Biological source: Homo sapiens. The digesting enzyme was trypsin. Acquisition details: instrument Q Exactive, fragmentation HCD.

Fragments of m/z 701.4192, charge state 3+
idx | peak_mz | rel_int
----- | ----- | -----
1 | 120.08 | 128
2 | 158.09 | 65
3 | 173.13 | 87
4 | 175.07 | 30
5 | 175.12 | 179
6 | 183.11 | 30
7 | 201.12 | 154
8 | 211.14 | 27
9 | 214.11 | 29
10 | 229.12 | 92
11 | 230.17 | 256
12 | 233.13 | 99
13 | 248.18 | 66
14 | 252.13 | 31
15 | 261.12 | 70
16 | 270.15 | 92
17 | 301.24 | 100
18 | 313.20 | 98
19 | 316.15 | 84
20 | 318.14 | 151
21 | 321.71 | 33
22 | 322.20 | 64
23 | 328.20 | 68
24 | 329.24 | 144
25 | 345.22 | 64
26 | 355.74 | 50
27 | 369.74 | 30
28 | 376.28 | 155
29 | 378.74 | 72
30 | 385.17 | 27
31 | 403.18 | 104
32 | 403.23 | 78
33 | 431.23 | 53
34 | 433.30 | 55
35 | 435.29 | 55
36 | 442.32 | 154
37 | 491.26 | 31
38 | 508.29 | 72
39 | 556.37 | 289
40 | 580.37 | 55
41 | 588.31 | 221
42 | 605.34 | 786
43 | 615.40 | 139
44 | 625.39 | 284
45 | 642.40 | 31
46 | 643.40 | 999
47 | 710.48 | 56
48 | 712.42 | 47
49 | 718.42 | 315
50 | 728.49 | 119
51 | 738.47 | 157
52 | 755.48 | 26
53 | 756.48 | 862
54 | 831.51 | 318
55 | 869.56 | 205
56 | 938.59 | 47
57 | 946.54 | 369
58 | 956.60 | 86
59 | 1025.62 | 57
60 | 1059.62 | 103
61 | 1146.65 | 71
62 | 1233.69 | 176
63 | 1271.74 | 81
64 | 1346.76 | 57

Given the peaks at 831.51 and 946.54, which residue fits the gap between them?
The distance between the peaks is 115.03, which fits the residue mass of aspartate (D), 115.03.

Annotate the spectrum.
175.12 → y1 +R
345.22 → y3 +GL
508.29 → y4 +Y
605.34 → y5 +P
718.42 → y6 +L
831.51 → y7 +L
946.54 → y8 +D
1059.62 → y9 +L
1146.65 → y10 +S
1233.69 → y11 +S
1346.76 → y12 +I
329.24 → b1 +[+229.1629]-V
442.32 → b2 +L
556.37 → b3 +N
643.40 → b4 +S
756.48 → b5 +I
869.56 → b6 +I
956.60 → b7 +S
1271.74 → b10 +SLD
158.09 → y1-NH3
328.20 → y3-NH3
491.26 → y4-NH3
588.31 → y5-NH3
625.39 → b4-H2O
738.47 → b5-H2O
938.59 → b7-H2O
1025.62 → b8-H2O
301.24 → a1
615.40 → a4
728.49 → a5
173.13 → internal SI-CO
175.07 → internal SS
183.11 → internal SI-H2O
201.12 → internal SI
211.14 → internal LP
229.12 → internal LD
233.13 → internal PY-CO
261.12 → internal PY
316.15 → internal SLD
318.14 → internal PYG
403.18 → internal SSLD
431.23 → internal LPYG
230.17 → intact tag

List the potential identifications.
#1 [+229.1629]-VLNSIISSLDLLPYGLR, secure, 99%